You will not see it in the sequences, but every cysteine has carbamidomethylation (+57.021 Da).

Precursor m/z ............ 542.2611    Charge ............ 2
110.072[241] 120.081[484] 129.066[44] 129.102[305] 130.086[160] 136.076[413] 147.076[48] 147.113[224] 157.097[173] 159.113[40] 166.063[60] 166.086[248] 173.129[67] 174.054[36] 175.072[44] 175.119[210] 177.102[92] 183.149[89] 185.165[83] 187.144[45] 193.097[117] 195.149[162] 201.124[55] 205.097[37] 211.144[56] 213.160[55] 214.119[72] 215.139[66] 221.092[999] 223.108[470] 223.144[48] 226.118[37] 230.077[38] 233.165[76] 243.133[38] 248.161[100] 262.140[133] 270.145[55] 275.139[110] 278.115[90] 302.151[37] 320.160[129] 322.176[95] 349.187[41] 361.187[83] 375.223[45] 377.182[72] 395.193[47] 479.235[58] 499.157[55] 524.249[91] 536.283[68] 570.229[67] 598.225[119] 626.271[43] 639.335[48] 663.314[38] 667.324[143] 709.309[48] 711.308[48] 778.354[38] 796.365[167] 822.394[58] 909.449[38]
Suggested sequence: SSIEMFVDR (99%)
PTMs: none; Monoisotopic mass: 1082.5066 Da; Precursor error: +0.9 ppm; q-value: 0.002; Measured neutral mass: 1082.508 Da; Residues the ladder does not order: F6-D8
Assignments:
120.081,imm(F)
147.076,a2
175.072,b2
175.119,y1
270.145,b3-H2O
536.283,y4
667.324,y5
778.354,y6-H2O
796.365,y6
909.449,y7

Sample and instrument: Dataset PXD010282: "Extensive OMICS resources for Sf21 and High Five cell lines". Species listed for the study: Spodoptera frugiperda and Trichoplusia ni. Sample details: strain: Sf21; material: cells; extract: tryptic peptides, high pH reversed-phase prefractionated; method: MaxQuant Andromeda peak list, HCD FTMS. The sample was digested using trypsin. Processing: isotope clusters collapsed and converted to charge 1; other peaks left as measured.